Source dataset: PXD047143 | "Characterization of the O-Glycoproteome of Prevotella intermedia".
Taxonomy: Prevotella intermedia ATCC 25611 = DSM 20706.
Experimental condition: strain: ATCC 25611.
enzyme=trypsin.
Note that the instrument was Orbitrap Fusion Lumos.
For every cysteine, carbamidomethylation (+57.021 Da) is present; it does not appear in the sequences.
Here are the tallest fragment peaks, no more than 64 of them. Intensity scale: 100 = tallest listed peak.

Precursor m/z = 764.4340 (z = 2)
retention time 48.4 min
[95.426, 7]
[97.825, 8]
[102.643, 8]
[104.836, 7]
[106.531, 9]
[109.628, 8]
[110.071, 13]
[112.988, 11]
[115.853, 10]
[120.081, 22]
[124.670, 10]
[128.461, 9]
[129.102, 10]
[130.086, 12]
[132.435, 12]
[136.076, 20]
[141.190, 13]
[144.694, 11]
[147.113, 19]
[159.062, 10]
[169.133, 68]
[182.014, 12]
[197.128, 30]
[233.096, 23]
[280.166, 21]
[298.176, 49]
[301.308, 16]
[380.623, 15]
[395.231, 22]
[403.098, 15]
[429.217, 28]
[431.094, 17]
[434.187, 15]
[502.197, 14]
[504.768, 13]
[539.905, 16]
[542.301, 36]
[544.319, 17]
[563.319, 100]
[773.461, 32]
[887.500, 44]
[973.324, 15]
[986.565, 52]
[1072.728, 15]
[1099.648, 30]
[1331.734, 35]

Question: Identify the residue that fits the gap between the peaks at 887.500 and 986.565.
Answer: Between the peaks lies a gap of 99.065, matching valine (V), for which the residue mass is 99.068.

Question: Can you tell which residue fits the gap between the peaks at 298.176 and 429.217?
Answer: Gap of 131.041 observed, consistent with residue mass 131.040 for methionine (M).

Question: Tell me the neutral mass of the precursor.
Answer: Subtract 1.00728 from the m/z and multiply the result by 2: 1526.853 Da.

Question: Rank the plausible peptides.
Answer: PVTMLVNPLPATFK
Assignment confidence: 99%

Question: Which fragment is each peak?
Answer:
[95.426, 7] unassigned
[97.825, 8] unassigned
[102.643, 8] unassigned
[104.836, 7] unassigned
[106.531, 9] unassigned
[109.628, 8] unassigned
[110.071, 13] unassigned
[112.988, 11] unassigned
[115.853, 10] unassigned
[120.081, 22] imm(F)
[124.670, 10] unassigned
[128.461, 9] unassigned
[129.102, 10] y1-H2O
[130.086, 12] y1-NH3
[132.435, 12] unassigned
[136.076, 20] unassigned
[141.190, 13] unassigned
[144.694, 11] unassigned
[147.113, 19] y1
[159.062, 10] unassigned
[169.133, 68] a2
[182.014, 12] unassigned
[197.128, 30] b2
[233.096, 23] internal TM
[280.166, 21] b3-H2O
[298.176, 49] b3
[301.308, 16] unassigned
[380.623, 15] unassigned
[395.231, 22] y3
[403.098, 15] unassigned
[429.217, 28] b4
[431.094, 17] unassigned
[434.187, 15] unassigned
[502.197, 14] unassigned
[504.768, 13] unassigned
[539.905, 16] unassigned
[542.301, 36] b5
[544.319, 17] unassigned
[563.319, 100] y5
[773.461, 32] y7
[887.500, 44] y8
[973.324, 15] unassigned
[986.565, 52] y9
[1072.728, 15] unassigned
[1099.648, 30] y10
[1331.734, 35] y12

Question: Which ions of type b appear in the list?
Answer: b2, b3, b4 and b5.

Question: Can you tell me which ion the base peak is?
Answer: m/z 563.319: y5, the last 5 residues (PATFK), charge 1+.

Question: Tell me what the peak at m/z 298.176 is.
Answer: The annotation at m/z 298.176 is b3, which stands for the first 3 residues (PVT), charge 1+.

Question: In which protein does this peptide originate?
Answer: DUF4840 domain-containing protein (CLI71_02015, A0A2A6EIA7), residues 124 to 137 (shared; other genes: 10).